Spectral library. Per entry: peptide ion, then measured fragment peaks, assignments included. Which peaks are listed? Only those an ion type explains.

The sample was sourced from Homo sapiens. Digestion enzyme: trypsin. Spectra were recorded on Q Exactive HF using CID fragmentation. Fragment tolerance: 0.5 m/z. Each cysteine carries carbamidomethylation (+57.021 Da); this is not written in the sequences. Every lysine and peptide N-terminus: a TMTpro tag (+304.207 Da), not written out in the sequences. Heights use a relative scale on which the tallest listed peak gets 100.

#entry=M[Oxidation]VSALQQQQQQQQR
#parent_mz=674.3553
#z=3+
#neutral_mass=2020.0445
m/z	интенсивность	отнесение
1206.53	5	b8+
1078.55	10	b7+
1071.49	7	y8+
1054.52	5	y8-NH3+
951.46	9	b6+ iso1
950.47	26	b6+
943.46	10	y7+
924.10	24	b13++
860.04	23	b12++
823.45	7	b5+ iso1
822.44	27	b5+
815.37	16	y6+
795.90	15	b11++
731.73	17	b10++
709.37	25	b4+
688.25	4	y5+ iso1
687.30	16	y5+
656.40	100	y10++
638.38	11	b3+
603.99	18	b8++
600.45	10	y9++
560.26	10	y4+ iso1
559.27	22	y4+
551.32	7	b2+
542.25	5	y4-NH3+
539.76	13	b7++
536.26	7	y8++
431.23	24	y3+
414.27	5	y3-NH3+
411.74	11	b5++
303.20	10	y2+
Confidence: almost certain

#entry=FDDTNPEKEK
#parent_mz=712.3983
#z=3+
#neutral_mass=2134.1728
m/z	интенсивность	отнесение
1123.50	18	b7+
898.39	16	b5+ iso1
897.39	56	b5+
785.00	53	y8++
778.46	19	b8++
727.53	60	y7++
683.23	22	b3+ iso1
682.30	71	b3+
677.17	77	y6++
619.94	100	y5++
580.28	25	y2+
567.29	41	b2+
Confidence: almost certain

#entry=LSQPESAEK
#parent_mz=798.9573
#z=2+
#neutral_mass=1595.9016
m/z	интенсивность	отнесение
1180.63	9	y8+ iso1
1179.57	43	y8+
1147.53	5	b8+ iso1
1146.57	21	b8+
1092.59	7	y7+
1075.62	8	y7-NH3+
1074.53	3	y7-H2O+
1017.51	7	b7+
999.55	4	b7-H2O+
965.53	19	y6+ iso1
964.54	100	y6+
946.55	9	b6+
928.53	3	b6-H2O+
860.43	3	b5+ iso1
859.49	18	b5+
790.22	37	precursor-H2O++
739.53	5	y4+ iso1
738.48	24	y4+
651.39	8	y3+
633.38	61	b3+
615.37	17	b3-H2O+
605.34	7	a3+
580.33	12	y2+
562.30	3	y2-H2O+
505.36	14	b2+
487.31	3	b2-H2O+
451.35	25	y1+
419.27	4	b1+ iso1
418.30	28	b1+
390.24	8	a1+
Confidence: almost certain

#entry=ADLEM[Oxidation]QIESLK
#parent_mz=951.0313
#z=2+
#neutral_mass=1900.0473
m/z	интенсивность	отнесение
1433.70	28	b10-NH3+
1250.65	25	b8+
1121.61	30	b7+
781.57	31	y4+ iso1
780.49	58	y4+
734.40	33	b4+ iso1
733.44	63	b4+
652.37	36	y3+ iso1
651.45	75	y3+
565.39	16	y2+ iso1
564.41	35	y2+
491.29	69	b2+
452.29	23	y1+ iso1
451.34	100	y1+
Confidence: almost certain